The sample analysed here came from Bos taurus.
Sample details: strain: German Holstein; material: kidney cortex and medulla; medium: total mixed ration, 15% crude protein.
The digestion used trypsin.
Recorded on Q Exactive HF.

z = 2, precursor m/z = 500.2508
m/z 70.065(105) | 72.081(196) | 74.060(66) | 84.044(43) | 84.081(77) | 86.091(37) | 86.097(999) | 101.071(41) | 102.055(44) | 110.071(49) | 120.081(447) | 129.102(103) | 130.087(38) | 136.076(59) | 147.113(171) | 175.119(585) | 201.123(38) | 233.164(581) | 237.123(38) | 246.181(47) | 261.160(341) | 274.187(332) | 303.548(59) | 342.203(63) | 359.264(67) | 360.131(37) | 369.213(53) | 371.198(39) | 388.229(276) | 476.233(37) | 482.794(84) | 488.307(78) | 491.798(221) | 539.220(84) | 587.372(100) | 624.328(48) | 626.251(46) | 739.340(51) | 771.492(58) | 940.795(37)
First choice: LFLSC[Trioxidation]NVR, good, 90%
Modifications: trioxidation on C5
Theoretical neutral mass: 998.4855 Da
Error: +1.5 ppm
Explained intensity: 68%
Bond coverage: 6 of 7
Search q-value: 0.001
Organism: Bos taurus
Observed mass: 998.487 Da
Residues the ladder does not order: L1-F2
What each peak is:
| m/z | ion |
|---|---|
| 72.081 | imm. V |
| 86.097 | imm. L/I |
| 120.081 | imm. F |
| 175.119 | y1 |
| 201.123 | int. LS |
| 233.164 | a2 |
| 261.160 | b2 |
| 274.187 | y2 |
| 388.229 | y3 |
| 539.220 | y4 |
| 626.251 | y5 |
| 739.340 | y6 |